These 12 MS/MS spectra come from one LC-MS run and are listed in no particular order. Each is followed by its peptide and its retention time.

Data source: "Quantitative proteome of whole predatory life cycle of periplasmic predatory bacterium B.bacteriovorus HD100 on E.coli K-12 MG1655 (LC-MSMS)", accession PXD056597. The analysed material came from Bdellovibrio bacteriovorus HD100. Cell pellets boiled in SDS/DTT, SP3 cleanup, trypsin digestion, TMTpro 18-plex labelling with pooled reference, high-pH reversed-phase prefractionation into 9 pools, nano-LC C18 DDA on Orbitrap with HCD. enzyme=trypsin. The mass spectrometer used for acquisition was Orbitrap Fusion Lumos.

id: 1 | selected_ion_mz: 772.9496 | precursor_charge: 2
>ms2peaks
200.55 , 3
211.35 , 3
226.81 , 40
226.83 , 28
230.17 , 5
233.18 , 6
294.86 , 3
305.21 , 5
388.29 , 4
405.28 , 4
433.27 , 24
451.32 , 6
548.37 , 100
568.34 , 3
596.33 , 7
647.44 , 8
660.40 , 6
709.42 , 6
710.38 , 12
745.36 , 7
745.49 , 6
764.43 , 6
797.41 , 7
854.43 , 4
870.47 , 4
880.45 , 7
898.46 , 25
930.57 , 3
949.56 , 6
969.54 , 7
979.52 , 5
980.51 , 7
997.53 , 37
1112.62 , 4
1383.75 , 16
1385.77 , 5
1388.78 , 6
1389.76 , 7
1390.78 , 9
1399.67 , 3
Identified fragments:
m/z 451.32: y1 +K[+304.2071]
m/z 548.37: y2 +P
m/z 647.44: y3 +V
m/z 949.56: y6 +NST
m/z 1112.62: y7 +Y
m/z 433.27: b1 +[+304.2071]-Q
m/z 596.33: b2 +Y
m/z 710.38: b3 +N
m/z 797.41: b4 +S
m/z 898.46: b5 +T
m/z 997.53: b6 +V
m/z 880.45: b5-H2O
m/z 979.52: b6-H2O
m/z 980.51: b6-NH3
m/z 405.28: a1
m/z 568.34: a2
m/z 969.54: a6
m/z 764.43: parent-NH3++
m/z 305.21: tag ion
Assignment: [+304.2071]-QYNSTVPK[+304.2071]
Match probability: 99%
Elution time: 44.9 minutes

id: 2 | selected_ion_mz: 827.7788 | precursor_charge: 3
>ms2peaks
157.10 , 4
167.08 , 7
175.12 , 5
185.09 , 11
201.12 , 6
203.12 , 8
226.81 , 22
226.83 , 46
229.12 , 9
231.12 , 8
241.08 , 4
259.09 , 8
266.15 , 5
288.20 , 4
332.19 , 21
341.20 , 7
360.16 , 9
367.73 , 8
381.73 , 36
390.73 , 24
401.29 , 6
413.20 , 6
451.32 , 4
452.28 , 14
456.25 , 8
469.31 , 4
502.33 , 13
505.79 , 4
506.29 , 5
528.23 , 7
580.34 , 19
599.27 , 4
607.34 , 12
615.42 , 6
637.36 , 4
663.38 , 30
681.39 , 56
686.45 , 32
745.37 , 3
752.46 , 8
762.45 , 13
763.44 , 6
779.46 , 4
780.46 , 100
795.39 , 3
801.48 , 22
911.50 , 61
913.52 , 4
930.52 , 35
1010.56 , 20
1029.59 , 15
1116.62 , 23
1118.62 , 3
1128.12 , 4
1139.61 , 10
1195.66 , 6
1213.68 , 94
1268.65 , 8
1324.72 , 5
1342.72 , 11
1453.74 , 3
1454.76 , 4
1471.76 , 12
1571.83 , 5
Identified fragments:
m/z 175.12: y1 +R
m/z 288.20: y2 +L
m/z 401.29: y3 +I
m/z 502.33: y4 +T
m/z 615.42: y5 +I
m/z 686.45: y6 +A
m/z 801.48: y7 +D
m/z 930.52: y8 +E
m/z 1029.59: y9 +V
m/z 1116.62: y10 +S
m/z 1213.68: y11 +P
m/z 607.34: y11++
m/z 1342.72: y12 +E
m/z 1471.76: y13 +E
m/z 452.28: b1 +[+304.2071]-F
m/z 580.34: b2 +Q
m/z 681.39: b3 +T
m/z 780.46: b4 +V
m/z 911.50: b5 +M
m/z 1010.56: b6 +V
m/z 1139.61: b7 +E
m/z 1268.65: b8 +E
m/z 506.29: y9-H2O++
m/z 1195.66: y11-H2O
m/z 1324.72: y12-H2O
m/z 1453.74: y13-H2O
m/z 663.38: b3-H2O
m/z 762.45: b4-H2O
m/z 752.46: a4
m/z 157.10: PS-CO internal
m/z 167.08: PS-H2O internal
m/z 185.09: PS internal
m/z 201.12: TV internal
m/z 203.12: VM-CO internal
m/z 229.12: VE internal
m/z 231.12: VM internal
m/z 241.08: EE-H2O internal
m/z 259.09: EE internal
m/z 360.16: MVE internal
m/z 413.20: EPSV internal
m/z 528.23: PSVED internal
Assignment: [+304.2071]-FQTVMVEEPSVEDAITILR
Match probability: 99%
Elution time: 89.7 minutes

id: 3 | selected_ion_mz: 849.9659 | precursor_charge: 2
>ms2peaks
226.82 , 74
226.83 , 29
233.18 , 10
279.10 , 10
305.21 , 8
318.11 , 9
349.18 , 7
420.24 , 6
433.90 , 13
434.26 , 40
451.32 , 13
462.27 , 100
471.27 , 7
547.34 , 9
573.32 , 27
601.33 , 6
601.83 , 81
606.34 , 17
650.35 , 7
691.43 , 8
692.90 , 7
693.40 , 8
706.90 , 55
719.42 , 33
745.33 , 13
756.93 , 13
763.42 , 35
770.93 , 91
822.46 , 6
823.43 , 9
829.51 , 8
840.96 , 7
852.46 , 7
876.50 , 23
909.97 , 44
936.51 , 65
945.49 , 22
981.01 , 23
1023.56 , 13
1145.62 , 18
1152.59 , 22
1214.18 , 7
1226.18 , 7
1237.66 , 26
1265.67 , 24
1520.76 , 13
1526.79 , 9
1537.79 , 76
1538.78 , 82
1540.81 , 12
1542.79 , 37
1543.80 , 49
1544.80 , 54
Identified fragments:
m/z 349.18: y3 +SSR
m/z 462.27: y4 +I
m/z 823.43: y7 +FVD
m/z 936.51: y8 +I
m/z 1152.59: y10 +TD
m/z 1265.67: y11 +I
m/z 434.26: b1 +[+304.2071]-E
m/z 547.34: b2 +I
m/z 763.42: b4 +TD
m/z 876.50: b5 +I
m/z 1023.56: b6 +F
m/z 1237.66: b8 +VD
m/z 840.96: parent-H2O++
m/z 305.21: tag ion
Assignment: [+304.2071]-EITDIFVDISSR
Match probability: 99%
Elution time: 87.3 minutes

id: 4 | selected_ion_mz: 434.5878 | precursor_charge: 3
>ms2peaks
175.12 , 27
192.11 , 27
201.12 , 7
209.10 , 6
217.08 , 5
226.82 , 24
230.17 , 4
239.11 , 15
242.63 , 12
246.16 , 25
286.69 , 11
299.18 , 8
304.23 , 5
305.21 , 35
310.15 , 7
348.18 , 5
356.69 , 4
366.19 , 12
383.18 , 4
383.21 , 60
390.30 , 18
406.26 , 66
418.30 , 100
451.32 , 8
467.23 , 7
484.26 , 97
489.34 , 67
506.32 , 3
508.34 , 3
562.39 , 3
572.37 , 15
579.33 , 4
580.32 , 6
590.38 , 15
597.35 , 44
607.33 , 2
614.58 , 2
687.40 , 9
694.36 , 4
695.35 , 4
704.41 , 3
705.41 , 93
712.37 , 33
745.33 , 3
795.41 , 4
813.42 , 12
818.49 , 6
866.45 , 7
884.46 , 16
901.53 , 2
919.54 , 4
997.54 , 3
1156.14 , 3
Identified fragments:
m/z 175.12: y1 +R
m/z 246.16: y2 +A
m/z 383.21: y3 +H
m/z 192.11: y3++
m/z 484.26: y4 +T
m/z 242.63: y4++
m/z 597.35: y5 +L
m/z 299.18: y5++
m/z 712.37: y6 +D
m/z 356.69: y6++
m/z 813.42: y7 +T
m/z 884.46: y8 +A
m/z 418.30: b1 +[+304.2071]-L
m/z 489.34: b2 +A
m/z 590.38: b3 +T
m/z 705.41: b4 +D
m/z 818.49: b5 +L
m/z 919.54: b6 +T
m/z 366.19: y3-NH3
m/z 467.23: y4-NH3
m/z 579.33: y5-H2O
m/z 580.32: y5-NH3
m/z 694.36: y6-H2O
m/z 695.35: y6-NH3
m/z 348.18: y6-NH3++
m/z 795.41: y7-H2O
m/z 866.45: y8-H2O
m/z 572.37: b3-H2O
m/z 687.40: b4-H2O
m/z 901.53: b6-H2O
m/z 390.30: a1
m/z 562.39: a3
m/z 209.10: HA internal
m/z 217.08: TD internal
m/z 239.11: TH internal
m/z 310.15: THA internal
m/z 305.21: tag ion
Assignment: [+304.2071]-LATDLTHAR
Match probability: 99%
Elution time: 49.1 minutes

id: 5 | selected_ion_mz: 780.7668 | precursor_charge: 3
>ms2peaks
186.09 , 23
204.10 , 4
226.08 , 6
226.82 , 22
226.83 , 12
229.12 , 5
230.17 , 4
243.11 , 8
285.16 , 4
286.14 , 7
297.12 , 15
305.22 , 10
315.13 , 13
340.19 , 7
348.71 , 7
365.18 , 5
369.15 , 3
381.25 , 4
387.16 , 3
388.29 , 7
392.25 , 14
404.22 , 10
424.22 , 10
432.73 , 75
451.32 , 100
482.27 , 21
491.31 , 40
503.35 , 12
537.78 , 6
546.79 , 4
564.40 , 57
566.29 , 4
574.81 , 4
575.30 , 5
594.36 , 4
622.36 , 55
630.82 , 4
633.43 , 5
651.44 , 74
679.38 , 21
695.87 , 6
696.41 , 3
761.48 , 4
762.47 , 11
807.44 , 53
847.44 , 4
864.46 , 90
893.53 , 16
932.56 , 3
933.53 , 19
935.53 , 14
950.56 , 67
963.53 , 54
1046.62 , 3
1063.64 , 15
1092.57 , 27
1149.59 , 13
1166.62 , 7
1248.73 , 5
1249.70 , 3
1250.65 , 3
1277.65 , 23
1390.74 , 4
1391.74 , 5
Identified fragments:
m/z 451.32: y1 +K[+304.2071]
m/z 564.40: y2 +L
m/z 651.44: y3 +S
m/z 893.53: y5 +NQ
m/z 950.56: y6 +G
m/z 1063.64: y7 +I
m/z 1248.73: y9 +GQ
m/z 392.25: b1 +[+304.2071]-S
m/z 491.31: b2 +V
m/z 622.36: b3 +M
m/z 679.38: b4 +G
m/z 807.44: b5 +Q
m/z 864.46: b6 +G
m/z 963.53: b7 +V
m/z 1092.57: b8 +E
m/z 1149.59: b9 +G
m/z 1277.65: b10 +Q
m/z 1390.74: b11 +I
m/z 633.43: y3-H2O
m/z 761.48: y4-H2O
m/z 762.47: y4-NH3
m/z 381.25: y4-H2O++
m/z 933.53: y6-NH3
m/z 1046.62: y7-NH3
m/z 847.44: b6-NH3
m/z 594.36: a3
m/z 935.53: a7
m/z 186.09: GQ internal
m/z 229.12: VE internal
m/z 243.11: NQ internal
m/z 285.16: QGV internal
m/z 286.14: GVE internal
m/z 297.12: EGQ-H2O internal
m/z 315.13: EGQ internal
m/z 387.16: GNQS internal
m/z 305.22: tag ion
m/z 1391.74: b11 isotope
Assignment: [+304.2071]-SVMGQGVEGQIGNQSLK[+304.2071]
Match probability: 99%
Elution time: 62.9 minutes

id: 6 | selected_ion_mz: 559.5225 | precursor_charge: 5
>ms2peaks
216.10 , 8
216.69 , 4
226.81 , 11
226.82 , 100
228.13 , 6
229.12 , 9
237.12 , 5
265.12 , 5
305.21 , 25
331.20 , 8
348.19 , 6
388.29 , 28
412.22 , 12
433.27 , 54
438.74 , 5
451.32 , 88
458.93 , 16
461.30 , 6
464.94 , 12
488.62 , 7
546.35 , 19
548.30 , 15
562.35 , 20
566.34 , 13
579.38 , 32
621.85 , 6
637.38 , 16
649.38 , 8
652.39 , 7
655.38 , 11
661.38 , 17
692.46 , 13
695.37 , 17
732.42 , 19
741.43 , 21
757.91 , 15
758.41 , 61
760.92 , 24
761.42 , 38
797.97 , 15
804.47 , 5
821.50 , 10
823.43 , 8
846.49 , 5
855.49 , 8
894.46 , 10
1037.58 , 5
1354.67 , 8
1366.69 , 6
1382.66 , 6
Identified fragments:
m/z 451.32: y1 +K[+304.2071]
m/z 579.38: y2 +Q
m/z 692.46: y3 +L
m/z 821.50: y4 +E
m/z 433.27: b1 +[+304.2071]-Q
m/z 546.35: b2 +L
m/z 661.38: b3 +D
m/z 655.38: b6++ +TDK[+304.2071]
m/z 741.43: b8++ +TA
m/z 797.97: b9++ +L
m/z 562.35: y2-NH3
m/z 804.47: y4-NH3
m/z 732.42: b8-H2O++
m/z 649.38: TDK[+304.2071] internal
m/z 305.21: tag ion
Assignment: [+304.2071]-QLDTDK[+304.2071]TALNTYELQK[+304.2071]
Match probability: 99%
Elution time: 66.7 minutes

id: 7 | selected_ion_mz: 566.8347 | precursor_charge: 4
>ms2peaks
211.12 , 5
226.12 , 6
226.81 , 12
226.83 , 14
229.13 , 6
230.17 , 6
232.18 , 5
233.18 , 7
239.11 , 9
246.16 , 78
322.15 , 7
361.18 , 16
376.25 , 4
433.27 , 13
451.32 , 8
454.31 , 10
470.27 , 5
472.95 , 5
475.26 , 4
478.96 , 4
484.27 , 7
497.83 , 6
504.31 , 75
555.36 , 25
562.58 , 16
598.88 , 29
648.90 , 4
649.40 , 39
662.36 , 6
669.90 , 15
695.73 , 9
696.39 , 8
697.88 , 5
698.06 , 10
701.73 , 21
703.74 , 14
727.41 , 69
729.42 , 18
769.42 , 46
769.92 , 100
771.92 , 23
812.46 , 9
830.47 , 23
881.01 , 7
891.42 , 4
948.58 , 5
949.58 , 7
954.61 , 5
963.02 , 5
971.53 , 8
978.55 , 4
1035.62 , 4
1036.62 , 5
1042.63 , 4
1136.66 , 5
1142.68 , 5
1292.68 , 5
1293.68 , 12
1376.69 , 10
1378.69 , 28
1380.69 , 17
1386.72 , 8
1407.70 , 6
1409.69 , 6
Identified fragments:
m/z 451.32: y1 +K[+304.2071]
m/z 555.36: y4++ +PEK[+304.2071]
m/z 598.88: y5++ +S
m/z 649.40: y6++ +T
m/z 478.96: y7+++ +H
m/z 881.01: y10++ +PQT
m/z 433.27: b2 +[+304.2071]-GA
m/z 504.31: b3 +A
m/z 729.42: b5 +PQ
m/z 830.47: b6 +T
m/z 484.27: b7++ +H
m/z 497.83: y3-H2O++
m/z 812.46: b6-H2O
m/z 475.26: b7-H2O++
m/z 562.58: parent-NH3++++
Assignment: [+304.2071]-GAAPQTHTSPEK[+304.2071]K[+304.2071]
Match probability: 99%
Elution time: 34.5 minutes

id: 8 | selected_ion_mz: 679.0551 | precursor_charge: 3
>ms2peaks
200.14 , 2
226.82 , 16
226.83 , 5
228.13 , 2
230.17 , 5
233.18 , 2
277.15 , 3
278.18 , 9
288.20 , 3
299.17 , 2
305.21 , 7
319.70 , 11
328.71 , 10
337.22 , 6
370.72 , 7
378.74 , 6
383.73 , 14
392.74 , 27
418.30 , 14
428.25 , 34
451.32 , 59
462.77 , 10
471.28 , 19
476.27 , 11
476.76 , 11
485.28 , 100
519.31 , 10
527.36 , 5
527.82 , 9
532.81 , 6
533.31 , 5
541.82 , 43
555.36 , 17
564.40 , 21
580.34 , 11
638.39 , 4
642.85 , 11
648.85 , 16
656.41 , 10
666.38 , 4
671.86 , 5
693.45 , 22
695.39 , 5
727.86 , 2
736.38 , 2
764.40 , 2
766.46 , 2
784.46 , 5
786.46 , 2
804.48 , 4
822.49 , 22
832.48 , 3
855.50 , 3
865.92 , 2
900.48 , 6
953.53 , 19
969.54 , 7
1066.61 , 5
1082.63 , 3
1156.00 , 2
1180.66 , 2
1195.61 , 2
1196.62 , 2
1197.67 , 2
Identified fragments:
m/z 451.32: y1 +K[+304.2071]
m/z 564.40: y2 +I
m/z 693.45: y3 +E
m/z 822.49: y4 +E
m/z 953.53: y5 +M
m/z 1066.61: y6 +L
m/z 1180.66: y7 +N
m/z 418.30: b1 +[+304.2071]-L
m/z 555.36: b2 +H
m/z 278.18: b2++
m/z 656.41: b3 +T
m/z 328.71: b3++
m/z 784.46: b4 +Q
m/z 392.74: b4++
m/z 855.50: b5 +A
m/z 428.25: b5++
m/z 969.54: b6 +N
m/z 485.28: b6++
m/z 1082.63: b7 +L
m/z 541.82: b7++
m/z 671.86: b9++ +ME
m/z 736.38: b10++ +E
m/z 804.48: y4-H2O
m/z 638.39: b3-H2O
m/z 319.70: b3-H2O++
m/z 766.46: b4-H2O
m/z 383.73: b4-H2O++
m/z 476.27: b6-H2O++
m/z 476.76: b6-NH3++
m/z 532.81: b7-H2O++
m/z 533.31: b7-NH3++
m/z 727.86: b10-NH3++
m/z 527.36: a2
m/z 200.14: NL-CO internal
m/z 228.13: NL internal
m/z 299.17: ANL internal
m/z 305.21: tag ion
Assignment: [+304.2071]-LHTQANLMEEIK[+304.2071]
Match probability: 99%
Elution time: 67.0 minutes

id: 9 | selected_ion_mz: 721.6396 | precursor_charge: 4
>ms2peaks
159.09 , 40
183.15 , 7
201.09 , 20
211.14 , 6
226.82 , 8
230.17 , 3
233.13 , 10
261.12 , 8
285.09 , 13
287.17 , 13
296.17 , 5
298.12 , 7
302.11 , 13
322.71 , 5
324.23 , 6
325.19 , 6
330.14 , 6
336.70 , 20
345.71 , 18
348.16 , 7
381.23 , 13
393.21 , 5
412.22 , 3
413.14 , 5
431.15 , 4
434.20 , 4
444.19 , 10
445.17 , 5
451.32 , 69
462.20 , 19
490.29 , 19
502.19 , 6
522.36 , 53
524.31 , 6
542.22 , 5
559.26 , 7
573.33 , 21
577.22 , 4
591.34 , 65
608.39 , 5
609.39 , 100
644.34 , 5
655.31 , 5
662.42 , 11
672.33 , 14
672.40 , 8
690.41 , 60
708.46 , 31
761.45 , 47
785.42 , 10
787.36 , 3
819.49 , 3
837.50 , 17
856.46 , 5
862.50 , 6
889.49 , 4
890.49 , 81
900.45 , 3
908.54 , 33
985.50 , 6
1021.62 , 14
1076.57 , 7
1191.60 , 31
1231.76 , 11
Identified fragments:
m/z 451.32: y1 +K[+304.2071]
m/z 522.36: y2 +A
m/z 609.39: y3 +S
m/z 708.46: y4 +V
m/z 837.50: y5 +E
m/z 908.54: y6 +A
m/z 1021.62: y7 +I
m/z 1231.76: y9 +PI
m/z 490.29: b2 +[+304.2071]-GQ
m/z 591.34: b3 +T
m/z 690.41: b4 +V
m/z 761.45: b5 +A
m/z 890.49: b6 +E
m/z 1076.57: b7 +W
m/z 1191.60: b8 +D
m/z 819.49: y5-H2O
m/z 573.33: b3-H2O
m/z 672.40: b4-H2O
m/z 662.42: a4
m/z 862.50: a6
m/z 183.15: PI-CO internal
m/z 201.09: AE internal
m/z 211.14: PI internal
m/z 233.13: PY-CO internal
m/z 261.12: PY internal
m/z 302.11: WD internal
m/z 324.23: PII internal
m/z 325.19: NPI internal
m/z 330.14: PYS-H2O internal
m/z 348.16: PYS internal
m/z 412.22: SNPI internal
m/z 413.14: EWD-H2O internal
m/z 431.15: EWD internal
m/z 462.20: PYSN internal
m/z 502.19: AEWD internal
m/z 524.31: PIIAE internal
m/z 672.33: PYSNPI internal
m/z 159.09: immonium W
Assignment: [+304.2071]-GQTVAEWDPYSNPIIAEVSAK[+304.2071]
Match probability: 99%
Elution time: 87.2 minutes

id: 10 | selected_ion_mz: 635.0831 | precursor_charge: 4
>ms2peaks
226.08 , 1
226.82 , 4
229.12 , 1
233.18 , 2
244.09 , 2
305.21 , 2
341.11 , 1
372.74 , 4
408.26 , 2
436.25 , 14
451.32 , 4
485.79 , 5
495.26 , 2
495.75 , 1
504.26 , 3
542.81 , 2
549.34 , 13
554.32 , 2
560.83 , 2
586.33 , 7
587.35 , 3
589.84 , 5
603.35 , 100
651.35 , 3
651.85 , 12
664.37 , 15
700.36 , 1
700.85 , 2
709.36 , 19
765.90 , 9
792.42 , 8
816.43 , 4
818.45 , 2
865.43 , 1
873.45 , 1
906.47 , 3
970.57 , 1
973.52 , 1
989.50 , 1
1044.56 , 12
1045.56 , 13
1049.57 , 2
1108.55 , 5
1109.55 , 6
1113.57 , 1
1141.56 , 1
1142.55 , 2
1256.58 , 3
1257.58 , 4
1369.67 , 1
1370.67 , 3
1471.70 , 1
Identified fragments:
m/z 451.32: y1 +K[+304.2071]
m/z 372.74: y3++ +HR
m/z 970.57: y5 +PE
m/z 485.79: y5++
m/z 542.81: y6++ +N
m/z 586.33: y7++ +S
m/z 651.85: y8++ +M
m/z 709.36: y9++ +D
m/z 765.90: y10++ +L
m/z 816.43: y11++ +T
m/z 873.45: y12++ +N
m/z 436.25: b1 +[+304.2071]-M
m/z 549.34: b2 +I
m/z 664.37: b3 +D
m/z 792.42: b4 +Q
m/z 906.47: b5 +N
m/z 700.36: y9-H2O++
m/z 700.85: y9-NH3++
m/z 989.50: b6-H2O
m/z 408.26: a1
m/z 305.21: tag ion
Assignment: [+304.2071]-MIDQNTLDMSNPEHRK[+304.2071]
Match probability: 99%
Elution time: 55.5 minutes

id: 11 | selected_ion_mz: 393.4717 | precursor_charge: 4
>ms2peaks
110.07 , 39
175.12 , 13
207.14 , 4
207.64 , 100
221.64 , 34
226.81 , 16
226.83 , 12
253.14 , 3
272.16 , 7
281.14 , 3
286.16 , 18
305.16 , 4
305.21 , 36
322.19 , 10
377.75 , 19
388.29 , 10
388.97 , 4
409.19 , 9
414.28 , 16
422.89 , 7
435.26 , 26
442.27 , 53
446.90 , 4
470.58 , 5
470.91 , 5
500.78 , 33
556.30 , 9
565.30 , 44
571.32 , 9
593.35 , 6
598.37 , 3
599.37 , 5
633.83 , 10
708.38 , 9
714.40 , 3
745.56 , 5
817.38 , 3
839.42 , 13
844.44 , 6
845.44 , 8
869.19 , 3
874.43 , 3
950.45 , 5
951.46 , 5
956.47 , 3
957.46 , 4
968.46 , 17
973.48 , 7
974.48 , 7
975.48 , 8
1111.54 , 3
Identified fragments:
m/z 175.12: y1 +R
m/z 322.19: y2 +F
m/z 377.75: y3++ +K[+304.2071]
m/z 435.26: y4++ +D
m/z 500.78: y5++ +M
m/z 565.30: y6++ +E
m/z 442.27: b1 +[+304.2071]-H
m/z 221.64: b1++
m/z 571.32: b2 +E
m/z 286.16: b2++
m/z 817.38: b4 +MD
m/z 409.19: b4++
m/z 305.16: y2-NH3
m/z 556.30: y6-H2O++
m/z 414.28: a1
m/z 388.97: parent-H2O++++
m/z 110.07: immonium H
m/z 305.21: tag ion
Assignment: [+304.2071]-HEMDK[+304.2071]FR
Match probability: 99%
Elution time: 42.5 minutes

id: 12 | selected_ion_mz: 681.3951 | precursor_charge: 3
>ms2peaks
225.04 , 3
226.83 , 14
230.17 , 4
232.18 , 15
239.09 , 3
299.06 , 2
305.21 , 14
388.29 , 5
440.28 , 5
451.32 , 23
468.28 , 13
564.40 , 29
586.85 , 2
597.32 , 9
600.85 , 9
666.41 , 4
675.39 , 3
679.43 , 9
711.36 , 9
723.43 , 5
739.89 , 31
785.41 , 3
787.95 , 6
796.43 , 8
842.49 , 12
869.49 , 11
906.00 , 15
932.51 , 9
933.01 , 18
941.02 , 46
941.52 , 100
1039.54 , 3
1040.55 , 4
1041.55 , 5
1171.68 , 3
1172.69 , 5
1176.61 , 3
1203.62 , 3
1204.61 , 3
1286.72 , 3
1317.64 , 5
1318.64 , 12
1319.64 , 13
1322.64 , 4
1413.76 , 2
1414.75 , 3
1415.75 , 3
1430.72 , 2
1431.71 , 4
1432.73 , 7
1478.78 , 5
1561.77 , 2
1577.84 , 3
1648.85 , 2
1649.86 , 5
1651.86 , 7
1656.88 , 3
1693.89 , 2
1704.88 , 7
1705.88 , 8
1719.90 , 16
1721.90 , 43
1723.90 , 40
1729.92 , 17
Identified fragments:
m/z 451.32: y1 +K[+304.2071]
m/z 564.40: y2 +I
m/z 679.43: y3 +D
m/z 842.49: y4 +Y
m/z 666.41: y6++ +GK[+304.2071]
m/z 723.43: y7++ +N
m/z 787.95: y8++ +E
m/z 468.28: b1 +[+304.2071]-Y
m/z 597.32: b2 +E
m/z 711.36: b3 +N
m/z 600.85: b5++ +GK[+304.2071]
m/z 1478.78: b7 +YD
m/z 739.89: b7++
m/z 796.43: b8++ +I
m/z 440.28: a1
m/z 675.39: parent-H2O+++
m/z 305.21: tag ion
Assignment: [+304.2071]-YENGK[+304.2071]YDIK[+304.2071]
Match probability: 99%
Elution time: 54.1 minutes